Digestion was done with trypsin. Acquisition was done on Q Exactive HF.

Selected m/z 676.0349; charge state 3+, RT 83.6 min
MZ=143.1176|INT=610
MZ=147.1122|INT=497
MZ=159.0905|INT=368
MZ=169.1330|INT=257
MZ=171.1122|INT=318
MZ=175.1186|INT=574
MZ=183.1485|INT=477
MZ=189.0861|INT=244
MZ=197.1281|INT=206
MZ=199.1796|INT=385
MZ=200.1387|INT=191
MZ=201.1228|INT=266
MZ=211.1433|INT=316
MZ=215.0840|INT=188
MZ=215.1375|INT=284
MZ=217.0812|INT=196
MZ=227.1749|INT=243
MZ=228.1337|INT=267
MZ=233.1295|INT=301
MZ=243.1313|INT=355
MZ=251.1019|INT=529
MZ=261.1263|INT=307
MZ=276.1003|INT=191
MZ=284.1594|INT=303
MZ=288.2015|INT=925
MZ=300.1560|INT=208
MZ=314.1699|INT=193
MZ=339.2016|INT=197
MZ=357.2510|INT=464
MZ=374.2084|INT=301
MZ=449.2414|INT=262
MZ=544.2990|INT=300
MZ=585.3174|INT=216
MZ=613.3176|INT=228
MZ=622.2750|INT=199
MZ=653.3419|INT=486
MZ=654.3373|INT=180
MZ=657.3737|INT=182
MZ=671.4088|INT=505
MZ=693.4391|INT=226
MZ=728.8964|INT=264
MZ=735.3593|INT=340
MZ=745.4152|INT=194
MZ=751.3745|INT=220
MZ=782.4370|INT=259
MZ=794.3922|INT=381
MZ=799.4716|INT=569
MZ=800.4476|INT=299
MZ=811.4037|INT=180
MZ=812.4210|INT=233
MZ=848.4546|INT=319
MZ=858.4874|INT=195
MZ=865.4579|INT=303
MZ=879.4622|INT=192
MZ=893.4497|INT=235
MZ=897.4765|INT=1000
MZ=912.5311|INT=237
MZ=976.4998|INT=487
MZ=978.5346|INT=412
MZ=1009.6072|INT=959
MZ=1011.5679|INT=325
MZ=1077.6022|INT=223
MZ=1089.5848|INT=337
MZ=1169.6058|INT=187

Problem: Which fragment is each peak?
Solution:
mz,ion
147.1122,y1
189.0861,b2
284.1594,b3-18
314.1699,EIA internal
339.2016,PLQ internal
357.2510,y3
544.2990,b5
585.3174,y10^2+
657.3737,b6
671.4088,y6
782.4370,y7-17
799.4716,y7
1009.6072,y9

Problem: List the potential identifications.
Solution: TSLIEIAEC(+57.02)PLQSNLPIK
Est. probability: 99%

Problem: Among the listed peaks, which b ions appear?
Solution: b2, b5 and b6.

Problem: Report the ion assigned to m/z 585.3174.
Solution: The ion y10^2+ accounts for m/z 585.3174: the last 10 residues (CPLQSNLPIK), charge 2+.